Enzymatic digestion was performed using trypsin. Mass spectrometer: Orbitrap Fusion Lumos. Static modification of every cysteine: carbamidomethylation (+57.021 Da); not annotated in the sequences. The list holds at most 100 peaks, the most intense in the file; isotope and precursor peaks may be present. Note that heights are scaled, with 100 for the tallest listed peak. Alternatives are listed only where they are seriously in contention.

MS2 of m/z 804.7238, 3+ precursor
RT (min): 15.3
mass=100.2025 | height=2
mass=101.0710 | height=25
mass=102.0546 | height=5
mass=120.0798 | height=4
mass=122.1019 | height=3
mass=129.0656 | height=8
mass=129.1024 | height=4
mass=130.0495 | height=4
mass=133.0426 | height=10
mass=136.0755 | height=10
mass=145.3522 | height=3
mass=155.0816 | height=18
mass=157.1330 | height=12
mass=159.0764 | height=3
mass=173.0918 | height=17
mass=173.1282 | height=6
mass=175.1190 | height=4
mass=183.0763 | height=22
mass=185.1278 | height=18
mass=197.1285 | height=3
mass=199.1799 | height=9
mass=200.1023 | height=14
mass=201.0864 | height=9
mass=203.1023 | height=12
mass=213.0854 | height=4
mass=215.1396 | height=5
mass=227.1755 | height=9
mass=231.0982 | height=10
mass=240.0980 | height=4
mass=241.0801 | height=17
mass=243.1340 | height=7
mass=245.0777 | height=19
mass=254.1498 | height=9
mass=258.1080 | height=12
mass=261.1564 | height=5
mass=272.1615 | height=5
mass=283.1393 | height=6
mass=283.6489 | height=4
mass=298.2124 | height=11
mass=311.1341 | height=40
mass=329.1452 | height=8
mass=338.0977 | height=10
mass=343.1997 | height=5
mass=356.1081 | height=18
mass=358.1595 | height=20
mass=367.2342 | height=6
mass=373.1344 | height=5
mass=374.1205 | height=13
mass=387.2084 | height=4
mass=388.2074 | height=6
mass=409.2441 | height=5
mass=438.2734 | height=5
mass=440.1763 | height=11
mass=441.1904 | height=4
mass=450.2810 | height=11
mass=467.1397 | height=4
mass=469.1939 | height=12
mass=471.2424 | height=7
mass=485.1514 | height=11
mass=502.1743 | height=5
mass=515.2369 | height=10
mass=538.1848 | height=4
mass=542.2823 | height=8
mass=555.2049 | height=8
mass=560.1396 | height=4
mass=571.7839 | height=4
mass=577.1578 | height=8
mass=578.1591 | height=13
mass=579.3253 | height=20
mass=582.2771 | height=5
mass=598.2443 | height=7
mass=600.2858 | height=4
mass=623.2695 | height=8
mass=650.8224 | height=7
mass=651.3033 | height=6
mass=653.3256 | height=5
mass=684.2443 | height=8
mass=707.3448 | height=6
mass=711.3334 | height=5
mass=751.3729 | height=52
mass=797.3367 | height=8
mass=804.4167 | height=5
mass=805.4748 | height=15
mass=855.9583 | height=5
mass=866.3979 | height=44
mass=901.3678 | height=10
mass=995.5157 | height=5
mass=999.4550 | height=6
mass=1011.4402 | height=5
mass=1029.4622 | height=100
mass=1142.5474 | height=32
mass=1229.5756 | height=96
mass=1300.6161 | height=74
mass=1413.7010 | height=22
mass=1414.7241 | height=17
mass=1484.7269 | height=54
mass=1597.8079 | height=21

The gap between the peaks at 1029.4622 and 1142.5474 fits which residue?
For a gap of 113.0852, the match is leucine or isoleucine (L/I), with residue mass 113.0841.

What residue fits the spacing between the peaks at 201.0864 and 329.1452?
The gap is 128.0588, which matches glutamine (Q), residue mass 128.0586.

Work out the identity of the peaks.
450.2810  y(3) +FRK
579.3253  y(4) +E
751.3729  y(6) +GD
866.3979  y(7) +D
1029.4622  y(8) +Y
515.2369  y(8)^2
1142.5474  y(9) +I
571.7839  y(9)^2
1229.5756  y(10) +S
1300.6161  y(11) +A
1413.7010  y(12) +L
707.3448  y(12)^2
1484.7269  y(13) +A
1597.8079  y(14) +L
855.9583  y(15)^2 +L
201.0864  b(2) +EA
329.1452  b(3) +Q
999.4550  b(9)
129.1024  y(1)-H2O
1011.4402  y(8)-H2O
183.0763  b(2)-H2O
311.1341  b(3)-H2O
440.1763  b(4)-H2O
555.2049  b(5)-H2O
684.2443  b(6)-H2O
797.3367  b(7)-H2O
102.0546  a(1)
173.0918  a(2)
157.1330  internal LA-CO
159.0764  internal AS
185.1278  internal LA
199.1799  internal LL-CO
200.1023  internal AQ
215.1396  internal EL-CO
227.1755  internal LL
240.0980  internal QE-H2O
243.1340  internal EL
245.0777  internal ED
254.1498  internal LAS-H2O
258.1080  internal QE
272.1615  internal LAS
298.2124  internal LLA
343.1997  internal ALAS
356.1081  internal EDE-H2O
358.1595  internal DEL
373.1344  internal QED
374.1205  internal EDE
471.2424  internal DELL
502.1743  internal QEDE
101.0710  immonium Q
120.0798  immonium F
136.0755  immonium Y

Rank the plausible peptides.
1. EAQEDELLALASIYDGDEFRK, confident, 99%

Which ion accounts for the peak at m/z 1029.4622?
m/z 1029.4622 is labelled y(8), which refers to the last 8 residues (YDGDEFRK), charge 1+.